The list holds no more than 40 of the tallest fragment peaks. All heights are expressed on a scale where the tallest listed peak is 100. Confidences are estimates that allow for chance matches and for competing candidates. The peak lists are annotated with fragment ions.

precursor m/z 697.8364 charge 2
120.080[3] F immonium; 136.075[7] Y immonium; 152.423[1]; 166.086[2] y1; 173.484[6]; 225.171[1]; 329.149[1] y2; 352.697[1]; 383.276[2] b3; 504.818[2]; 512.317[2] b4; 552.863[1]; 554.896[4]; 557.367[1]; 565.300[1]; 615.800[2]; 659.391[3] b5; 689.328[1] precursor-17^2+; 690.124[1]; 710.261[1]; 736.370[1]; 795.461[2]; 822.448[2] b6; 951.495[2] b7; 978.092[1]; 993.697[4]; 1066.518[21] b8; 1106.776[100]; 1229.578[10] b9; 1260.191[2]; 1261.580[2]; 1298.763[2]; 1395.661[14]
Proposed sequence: RLIEFYEDYF
How sure: firm
Alternative assignments: none found
PTMs: none; Calculated mass: 1393.6554 Da; Error: +2.0 ppm; Share of listed intensity explained: 28%; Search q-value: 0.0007; From protein: Thyrotropin-releasing hormone-degrading ectoenzyme (TRHDE, Q9UKU6); Position in protein: 420-429; Precursor neutral mass: 1393.658 Da

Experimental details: Sample origin: Homo sapiens. The sample: run type: fraction series; strain: SK-N-MC expressing HLA-A*02:01; material: cells; health: Ewing sarcoma; treatment: untreated; extract: HLA class I peptides (bb7.2 immunoprecipitation); fraction: 8. No enzymatic digestion preceded the measurement of these peptides. MS used: Orbitrap Fusion.